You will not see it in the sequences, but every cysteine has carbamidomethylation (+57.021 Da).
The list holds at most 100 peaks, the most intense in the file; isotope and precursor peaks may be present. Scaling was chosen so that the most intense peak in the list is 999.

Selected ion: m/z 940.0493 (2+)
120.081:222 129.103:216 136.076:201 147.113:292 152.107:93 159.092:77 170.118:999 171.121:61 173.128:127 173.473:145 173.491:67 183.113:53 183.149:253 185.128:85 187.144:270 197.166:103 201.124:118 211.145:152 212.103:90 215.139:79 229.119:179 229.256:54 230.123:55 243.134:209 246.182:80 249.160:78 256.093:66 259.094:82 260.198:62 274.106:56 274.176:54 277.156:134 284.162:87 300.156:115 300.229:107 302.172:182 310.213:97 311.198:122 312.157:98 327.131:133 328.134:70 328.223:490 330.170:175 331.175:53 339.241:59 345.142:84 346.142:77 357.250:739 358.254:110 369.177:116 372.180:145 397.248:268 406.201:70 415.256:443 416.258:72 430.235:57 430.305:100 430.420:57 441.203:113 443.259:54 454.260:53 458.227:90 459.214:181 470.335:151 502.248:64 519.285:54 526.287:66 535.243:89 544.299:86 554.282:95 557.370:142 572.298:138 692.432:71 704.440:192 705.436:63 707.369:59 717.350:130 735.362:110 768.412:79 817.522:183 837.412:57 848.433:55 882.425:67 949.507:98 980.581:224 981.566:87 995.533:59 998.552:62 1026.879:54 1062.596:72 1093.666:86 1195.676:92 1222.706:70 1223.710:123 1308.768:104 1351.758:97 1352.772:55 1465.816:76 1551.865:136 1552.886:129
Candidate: IK[hydroxyisobutyryl]SLEEIYLFSLPIK [0.90]
PTMs: hydroxyisobutyrylation on K2 | Monoisotopic mass: 1878.0754 Da | Mass error: +4.6 ppm | Backbone bonds with an ion: 13 of 14 | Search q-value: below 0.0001 | Source protein: Small ribosomal subunit protein uS5 (Rps2, P25444) | Residues: 75-89 | Protein's organism: Mus musculus | Order not shown by the fragments: I1-K2
Identified fragments:
ion	m/z
y3	357.25
b2	328.22
b3	415.26
y1	147.11
b3-H2O	397.25
y8	980.58
F immonium	120.08
y1-H2O	129.10
Y immonium	136.08
y6	704.44
y7	817.52
y4	470.34
int. LEE	372.18
y5	557.37
y13	1551.87
b2-NH3	311.20
y3 isotope	358.25
a2	300.23
y11	1351.76
b2-H2O	310.21
int. EEIY	535.24
y9	1093.67
int. K[hydroxyisobutyryl]SLE	544.30
b6-H2O	768.41
b3 isotope	416.26
int. EIY	406.20
y10	1222.71
y2	260.20
y3-H2O	339.24
y11 isotope	1352.77
int. EIYL	519.29

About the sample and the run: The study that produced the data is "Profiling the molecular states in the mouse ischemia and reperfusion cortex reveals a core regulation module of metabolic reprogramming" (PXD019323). Organism: Mus musculus. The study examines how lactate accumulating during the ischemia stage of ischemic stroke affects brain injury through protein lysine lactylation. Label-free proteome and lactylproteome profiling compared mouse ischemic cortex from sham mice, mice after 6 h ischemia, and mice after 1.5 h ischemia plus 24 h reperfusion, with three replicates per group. Protease for the digest: trypsin. The instrument was Q Exactive Plus, and the fragmentation method was HCD.